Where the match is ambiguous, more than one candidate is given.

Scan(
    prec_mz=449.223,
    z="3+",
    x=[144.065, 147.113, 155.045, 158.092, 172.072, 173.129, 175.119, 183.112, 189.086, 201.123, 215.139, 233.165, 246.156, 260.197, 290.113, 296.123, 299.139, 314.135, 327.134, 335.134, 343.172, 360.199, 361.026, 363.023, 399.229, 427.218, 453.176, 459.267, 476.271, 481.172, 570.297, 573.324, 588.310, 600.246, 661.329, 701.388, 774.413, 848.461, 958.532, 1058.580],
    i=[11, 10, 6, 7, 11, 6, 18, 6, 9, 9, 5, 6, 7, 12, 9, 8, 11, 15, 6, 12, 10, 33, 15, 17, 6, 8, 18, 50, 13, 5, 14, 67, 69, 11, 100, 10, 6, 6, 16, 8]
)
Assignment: GNYYFIEVNAR
Chance of being right: 99%
Close rivals: none
Mods: none
Formula: C62H88N16O18
Explained intensity: 39%
Bond coverage: 9 of 10
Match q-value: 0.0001
Protein: Pyruvate carboxylase 1 (pyc-1, O17732)
Protein's organism: Caenorhabditis elegans
Stretches of unproven order: G1-N2
Peak assignments: 175.119 -> y1; 246.156 -> y2; 360.199 -> y3; 459.267 -> y4; 588.310 -> y5; 701.388 -> y6; 848.461 -> y7; 172.072 -> b2; 335.134 -> b3; 158.092 -> y1-NH3; 343.172 -> y3-NH3; 570.297 -> y5-H2O; 155.045 -> b2-NH3; 481.172 -> b4-NH3

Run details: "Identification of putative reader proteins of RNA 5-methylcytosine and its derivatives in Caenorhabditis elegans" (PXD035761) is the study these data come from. The biological material was derived from Caenorhabditis elegans. Sample details: material: whole worm lysate, RNA bait pulldown; time: gravid adult; medium: NGM plates with E. coli HB101. The peptides result from digestion with trypsin. Spectra were acquired on Q Exactive. Fragment peaks have been charge-reduced to 1+ wherever their charge could be determined.